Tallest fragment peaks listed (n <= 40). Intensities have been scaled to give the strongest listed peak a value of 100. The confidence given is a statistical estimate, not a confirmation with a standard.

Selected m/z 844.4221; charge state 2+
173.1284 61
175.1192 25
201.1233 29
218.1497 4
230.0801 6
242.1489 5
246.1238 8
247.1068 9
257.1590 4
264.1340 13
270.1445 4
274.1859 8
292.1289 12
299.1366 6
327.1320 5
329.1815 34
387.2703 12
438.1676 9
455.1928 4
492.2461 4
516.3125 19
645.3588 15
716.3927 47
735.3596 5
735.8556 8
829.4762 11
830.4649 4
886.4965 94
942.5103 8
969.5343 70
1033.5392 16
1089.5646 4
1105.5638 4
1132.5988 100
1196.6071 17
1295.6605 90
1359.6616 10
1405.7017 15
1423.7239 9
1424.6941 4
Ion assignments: y1+ +R = 175.12, y2+ +V = 274.19, y3+ +L = 387.27, y4+ +E = 516.31, y5+ +E = 645.36, y6+ +A = 716.39, y7+ +L = 829.48, y8+ +G = 886.50, y9+ +M(+15.99) = 1033.54, y10+ +Y = 1196.61, y11+ +Y = 1359.66, b2+ +SL = 201.12, b3+ +Q = 329.18, b4+ +Y = 492.25, y2-NH3+ = 257.16, y9-CH4SO+ = 969.53, y10-CH4SO+ = 1132.60, y11-CH4SO+ = 1295.66, y12-CH4SO+ = 1423.72, y12-H2O++ = 735.36, y12-NH3++ = 735.86, a2+ = 173.13, int(LQ) = 242.15, int(QY-CO) = 264.13, int(QY) = 292.13, int(YY-CO) = 299.14, int(YY) = 327.13, int(QYY) = 455.19
Proposed sequence: SLQYYM(+15.99)GLAEELVR
Assignment confidence: firm
Modifications: oxidation on M6; Calculated monoisotopic mass: 1686.8287 Da; Precursor mass error: +0.6 ppm; Bond coverage: 12 of 13; Taxon: Homo sapiens; Observed mass: 1686.830 Da; Peptide ends: one end was not made by the enzyme

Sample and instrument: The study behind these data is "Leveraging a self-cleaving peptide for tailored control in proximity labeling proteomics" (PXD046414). Species of origin: Homo sapiens. The sample: material: cells; extract: streptavidin pull-down of biotinylated proteins. Proteolysis: trypsin. MS instrument: Q Exactive HF. Fragment m/z values are singly charged equivalents where a charge could be assigned, and as recorded otherwise.